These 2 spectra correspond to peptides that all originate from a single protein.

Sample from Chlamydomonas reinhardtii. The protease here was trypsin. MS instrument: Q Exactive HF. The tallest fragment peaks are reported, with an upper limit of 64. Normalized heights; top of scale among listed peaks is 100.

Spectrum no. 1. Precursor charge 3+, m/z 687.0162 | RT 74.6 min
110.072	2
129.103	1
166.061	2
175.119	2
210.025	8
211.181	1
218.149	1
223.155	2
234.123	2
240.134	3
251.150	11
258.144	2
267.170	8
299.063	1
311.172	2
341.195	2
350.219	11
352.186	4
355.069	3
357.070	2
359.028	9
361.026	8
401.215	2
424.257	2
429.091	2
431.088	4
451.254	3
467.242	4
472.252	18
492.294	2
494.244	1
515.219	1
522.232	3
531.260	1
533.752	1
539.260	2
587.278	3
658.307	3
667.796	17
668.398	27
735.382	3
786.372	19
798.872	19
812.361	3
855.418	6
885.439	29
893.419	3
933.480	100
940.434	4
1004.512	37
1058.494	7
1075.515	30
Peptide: LHVLPEASHW[Trp->Kynurenin]VQADAPER (prob. 0.90)
Interpreted peaks:
110.072	2	imm. H
129.103	1	?
166.061	2	?
175.119	2	y1
210.025	8	?
211.181	1	?
218.149	1	?
223.155	2	a2
234.123	2	?
240.134	3	?
251.150	11	b2
258.144	2	?
267.170	8	?
299.063	1	?
311.172	2	?
341.195	2	?
350.219	11	b3
352.186	4	?
355.069	3	?
357.070	2	?
359.028	9	?
361.026	8	?
401.215	2	y3
424.257	2	?
429.091	2	?
431.088	4	?
451.254	3	?
467.242	4	?
472.252	18	y4
492.294	2	?
494.244	1	?
515.219	1	?
522.232	3	internal PEASH
531.260	1	?
533.752	1	?
539.260	2	?
587.278	3	y5
658.307	3	?
667.796	17	?
668.398	27	?
735.382	3	?
786.372	19	y7
798.872	19	y14 2+
812.361	3	?
855.418	6	y15 2+
885.439	29	y8
893.419	3	?
933.480	100	?
940.434	4	?
1004.512	37	?
1058.494	7	y9-NH3
1075.515	30	y9

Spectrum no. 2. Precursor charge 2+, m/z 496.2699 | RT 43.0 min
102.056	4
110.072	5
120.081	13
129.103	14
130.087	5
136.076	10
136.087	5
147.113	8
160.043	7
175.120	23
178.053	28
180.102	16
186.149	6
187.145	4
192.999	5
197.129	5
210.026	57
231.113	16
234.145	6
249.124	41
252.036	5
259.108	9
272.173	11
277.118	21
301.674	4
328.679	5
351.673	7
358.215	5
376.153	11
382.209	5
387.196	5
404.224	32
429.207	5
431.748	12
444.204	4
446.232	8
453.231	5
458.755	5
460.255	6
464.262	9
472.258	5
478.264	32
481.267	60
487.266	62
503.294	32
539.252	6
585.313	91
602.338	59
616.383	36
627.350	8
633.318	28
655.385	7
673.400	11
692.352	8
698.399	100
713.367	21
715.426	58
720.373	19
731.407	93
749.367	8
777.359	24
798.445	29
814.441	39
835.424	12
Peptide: [Acetyl]-SFLSSRPR (prob. 0.85)
Interpreted peaks:
102.056	4	a1
110.072	5	?
120.081	13	imm. F
129.103	14	?
130.087	5	?
136.076	10	?
136.087	5	?
147.113	8	?
160.043	7	?
175.120	23	y1
178.053	28	?
180.102	16	?
186.149	6	?
187.145	4	?
192.999	5	?
197.129	5	?
210.026	57	?
231.113	16	?
234.145	6	?
249.124	41	a2
252.036	5	?
259.108	9	b2-H2O
272.173	11	y2
277.118	21	b2
301.674	4	y5 2+
328.679	5	?
351.673	7	?
358.215	5	y6 2+
376.153	11	?
382.209	5	?
387.196	5	?
404.224	32	?
429.207	5	?
431.748	12	y7 2+
444.204	4	?
446.232	8	?
453.231	5	?
458.755	5	?
460.255	6	?
464.262	9	?
472.258	5	?
478.264	32	?
481.267	60	?
487.266	62	prec-H2O 2+
503.294	32	?
539.252	6	?
585.313	91	y5-NH3
602.338	59	y5
616.383	36	?
627.350	8	?
633.318	28	?
655.385	7	?
673.400	11	?
692.352	8	?
698.399	100	y6-NH3
713.367	21	?
715.426	58	y6
720.373	19	b6
731.407	93	?
749.367	8	?
777.359	24	?
798.445	29	?
814.441	39	?
835.424	12	?

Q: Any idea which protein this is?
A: AB hydrolase-1 domain-containing protein (CHLRE_12g540550v5, A0A2K3D6X9).

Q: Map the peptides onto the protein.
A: SFLSSRPR (58-65), LHVLPEASHWVQADAPER (348-365).

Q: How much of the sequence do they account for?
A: 26 of 490 residues covered (5%).